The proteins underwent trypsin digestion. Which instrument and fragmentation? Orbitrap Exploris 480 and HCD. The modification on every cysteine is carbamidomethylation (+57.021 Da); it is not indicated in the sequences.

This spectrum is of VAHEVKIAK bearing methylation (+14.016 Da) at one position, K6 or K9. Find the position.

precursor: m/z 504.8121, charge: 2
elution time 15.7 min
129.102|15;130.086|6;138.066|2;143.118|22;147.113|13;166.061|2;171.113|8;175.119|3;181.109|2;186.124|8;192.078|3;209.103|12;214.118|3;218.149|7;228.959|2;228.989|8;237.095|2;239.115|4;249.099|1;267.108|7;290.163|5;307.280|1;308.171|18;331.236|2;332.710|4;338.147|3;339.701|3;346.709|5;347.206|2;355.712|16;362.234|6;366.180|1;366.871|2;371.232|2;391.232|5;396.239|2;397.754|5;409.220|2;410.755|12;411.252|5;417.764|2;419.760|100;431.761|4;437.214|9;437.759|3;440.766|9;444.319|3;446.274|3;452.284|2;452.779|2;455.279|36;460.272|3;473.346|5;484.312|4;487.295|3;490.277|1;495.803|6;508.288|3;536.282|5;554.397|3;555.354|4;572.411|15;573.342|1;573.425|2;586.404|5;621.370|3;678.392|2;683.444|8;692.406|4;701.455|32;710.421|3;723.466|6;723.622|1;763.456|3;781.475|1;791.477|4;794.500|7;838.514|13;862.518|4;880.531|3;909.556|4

It is on K6, making the peptide VAHEVK(+14.02)IAK. Take y1 at 147.113, y2 at 218.149 and b8 at 862.518: this evidence fits K6 and not K9.

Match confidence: fairly confident
Identified fragments: 147.113 is y1; 218.149 is y2; 331.236 is y3; 473.346 is y4; 572.411 is y5; 701.455 is y6; 838.514 is y7; 419.760 is y7(2+); 909.556 is y8; 455.279 is y8(2+); 171.113 is b2; 308.171 is b3; 437.214 is b4; 536.282 is b5; 678.392 is b6; 339.701 is b6(2+); 791.477 is b7; 396.239 is b7(2+); 862.518 is b8; 431.761 is b8(2+); 129.102 is y1-18; 130.086 is y1-17; 683.444 is y6-18; 410.755 is y7-18(2+); 411.252 is y7-17(2+); 446.274 is y8-18(2+); 290.163 is b3-18; 143.118 is a2; 409.220 is a4; 508.288 is a5; 495.803 is precursor-18(2+); 181.109 is internal AH-28; 209.103 is internal AH; 239.115 is internal HE-28; 249.099 is internal HE-18; 267.108 is internal HE; 338.147 is internal AHE; 484.312 is internal EVK(+14.02)I